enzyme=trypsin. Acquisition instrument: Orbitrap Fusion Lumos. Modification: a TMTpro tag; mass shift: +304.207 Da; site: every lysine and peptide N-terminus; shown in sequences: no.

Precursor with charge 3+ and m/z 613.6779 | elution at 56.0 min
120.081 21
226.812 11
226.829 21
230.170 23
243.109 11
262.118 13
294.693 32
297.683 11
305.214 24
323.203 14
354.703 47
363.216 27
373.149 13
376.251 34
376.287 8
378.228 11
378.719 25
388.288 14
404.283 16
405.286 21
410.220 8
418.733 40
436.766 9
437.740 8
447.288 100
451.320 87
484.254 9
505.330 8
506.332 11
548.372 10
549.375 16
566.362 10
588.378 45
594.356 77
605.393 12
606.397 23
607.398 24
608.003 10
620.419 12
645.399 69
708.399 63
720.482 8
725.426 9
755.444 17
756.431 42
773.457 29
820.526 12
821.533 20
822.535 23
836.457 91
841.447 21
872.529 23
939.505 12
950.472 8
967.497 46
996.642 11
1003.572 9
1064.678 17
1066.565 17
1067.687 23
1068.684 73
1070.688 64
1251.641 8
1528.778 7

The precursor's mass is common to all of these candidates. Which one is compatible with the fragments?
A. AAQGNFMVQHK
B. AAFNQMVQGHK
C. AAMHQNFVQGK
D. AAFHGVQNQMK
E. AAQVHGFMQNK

B
Per candidate, the matched b and y ions number 6 for A, 17 for B, 3 for C, 4 for D and 3 for E.

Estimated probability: 0.99
Assignments: 451.32: y1; 588.38: y2; 294.69: y2²⁺; 645.40: y3; 323.20: y3²⁺; 773.46: y4; 872.53: y5; 436.77: y5²⁺; 1003.57: y6; 376.25: b1; 447.29: b2; 594.36: b3; 708.40: b4; 836.46: b5; 967.50: b6; 1066.57: b7; 1251.64: b9; 755.44: y4-H2O; 756.43: y4-NH3; 378.72: y4-NH3²⁺; 950.47: b6-NH3; 566.36: a3; 939.51: a6; 608.00: precursor-NH3³⁺; 243.11: NQ internal; 262.12: FN internal; 120.08: imm. F; 305.21: whole tag